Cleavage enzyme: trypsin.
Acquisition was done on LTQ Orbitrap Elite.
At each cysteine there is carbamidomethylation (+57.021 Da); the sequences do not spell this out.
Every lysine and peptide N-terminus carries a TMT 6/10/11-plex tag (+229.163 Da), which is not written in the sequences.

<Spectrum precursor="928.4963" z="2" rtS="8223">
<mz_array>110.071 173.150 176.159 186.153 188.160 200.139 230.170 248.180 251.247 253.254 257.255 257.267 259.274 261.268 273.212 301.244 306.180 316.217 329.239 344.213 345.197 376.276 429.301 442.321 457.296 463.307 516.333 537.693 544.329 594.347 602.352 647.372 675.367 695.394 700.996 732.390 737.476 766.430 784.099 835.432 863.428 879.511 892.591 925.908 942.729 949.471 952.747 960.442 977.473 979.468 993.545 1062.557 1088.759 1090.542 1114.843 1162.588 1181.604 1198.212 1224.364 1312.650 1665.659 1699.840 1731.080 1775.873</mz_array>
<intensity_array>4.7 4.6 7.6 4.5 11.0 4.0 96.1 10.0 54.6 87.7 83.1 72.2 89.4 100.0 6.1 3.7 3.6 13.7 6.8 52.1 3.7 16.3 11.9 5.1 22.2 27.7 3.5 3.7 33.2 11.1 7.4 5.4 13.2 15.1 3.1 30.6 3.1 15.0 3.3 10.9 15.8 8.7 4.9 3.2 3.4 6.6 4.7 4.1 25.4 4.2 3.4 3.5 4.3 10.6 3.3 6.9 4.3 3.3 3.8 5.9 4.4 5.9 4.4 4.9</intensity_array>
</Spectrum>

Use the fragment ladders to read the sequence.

Since the precursor at m/z 928.4963 has charge 2+, its neutral mass is 1854.978 Da.

y ladder (C-terminus first), start = water + proton (19.018):
y1 376.276: +357.258 = K(+229.16)
y2 463.307: +87.031 = S
y3 594.347: +131.040 = M
y4 695.394: +101.047 = T
y5 766.430: +71.036 = A
y6 879.511: +113.081 = L/I
y 1312.650: +433.139 = a gap of unknown composition
How far from the last y ion to MH+? 543.34 = a gap of unknown composition

b series read N-terminus first; origin at a proton (1.007):
b1 344.213: +343.206 = N with the terminal +229.16
b2 457.296: +113.083 = L/I
b3 544.329: +87.033 = S
b4 675.367: +131.038 = M
b5 732.390: +57.023 = G
b6 863.428: +131.038 = M
b7 977.473: +114.045 = N

The peptide that matches is NLSMGMNLATMSK, with a calculated mass of 1854.977 Da. The mass differences alone cannot distinguish L from I.

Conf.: 0.99
Peak labels: 376.276 y1, 463.307 y2, 594.347 y3, 695.394 y4, 766.430 y5, 879.511 y6, 1312.650 y10, 344.213 b1, 457.296 b2, 544.329 b3, 675.367 b4, 732.390 b5, 863.428 b6, 977.473 b7, 960.442 b7-17, 316.217 a1, 429.301 a2, 516.333 a3, 647.372 a4, 835.432 a6, 949.471 a7, 230.170 cleaved tag